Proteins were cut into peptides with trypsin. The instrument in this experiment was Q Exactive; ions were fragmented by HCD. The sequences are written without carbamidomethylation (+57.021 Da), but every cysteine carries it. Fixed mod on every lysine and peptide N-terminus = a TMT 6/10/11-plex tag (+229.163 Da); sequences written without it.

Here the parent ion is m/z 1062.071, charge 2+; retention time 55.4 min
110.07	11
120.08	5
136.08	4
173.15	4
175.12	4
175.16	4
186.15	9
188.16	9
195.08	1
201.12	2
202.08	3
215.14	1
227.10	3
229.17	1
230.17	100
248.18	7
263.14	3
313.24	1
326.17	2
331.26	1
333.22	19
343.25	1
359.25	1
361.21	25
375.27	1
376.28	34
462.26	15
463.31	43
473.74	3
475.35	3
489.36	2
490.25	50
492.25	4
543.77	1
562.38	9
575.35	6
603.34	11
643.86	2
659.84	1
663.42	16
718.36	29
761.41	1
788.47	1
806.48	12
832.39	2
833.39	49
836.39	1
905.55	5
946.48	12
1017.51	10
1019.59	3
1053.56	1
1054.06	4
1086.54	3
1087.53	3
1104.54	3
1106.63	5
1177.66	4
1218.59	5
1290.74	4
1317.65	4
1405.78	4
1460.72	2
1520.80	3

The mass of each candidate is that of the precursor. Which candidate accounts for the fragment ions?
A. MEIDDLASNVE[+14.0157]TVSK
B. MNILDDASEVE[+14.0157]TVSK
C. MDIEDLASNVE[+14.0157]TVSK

Answer: A
Per candidate, the matched b and y ions number 23 for A, 10 for B and 20 for C.

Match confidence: 0.90
What each peak is: [(201.12, "internal TV"), (202.08, "internal SN"), (230.17, "cleaved tag"), (333.22, "a1"), (359.25, "y1-NH3"), (361.21, "b1"), (376.28, "y1"), (462.26, "a2"), (463.31, "y2"), (490.25, "b2"), (562.38, "y3"), (575.35, "a3"), (603.34, "b3"), (663.42, "y4"), (718.36, "b4"), (788.47, "y5-H2O"), (806.48, "y5"), (833.39, "b5"), (905.55, "y6"), (946.48, "b6"), (1017.51, "b7"), (1019.59, "y7"), (1053.56, "parent-NH3^2"), (1086.54, "b8-H2O"), (1087.53, "b8-H2O 13C"), (1104.54, "b8"), (1106.63, "y8"), (1177.66, "y9"), (1218.59, "b9"), (1290.74, "y10"), (1317.65, "b10"), (1405.78, "y11"), (1460.72, "b11"), (1520.80, "y12")]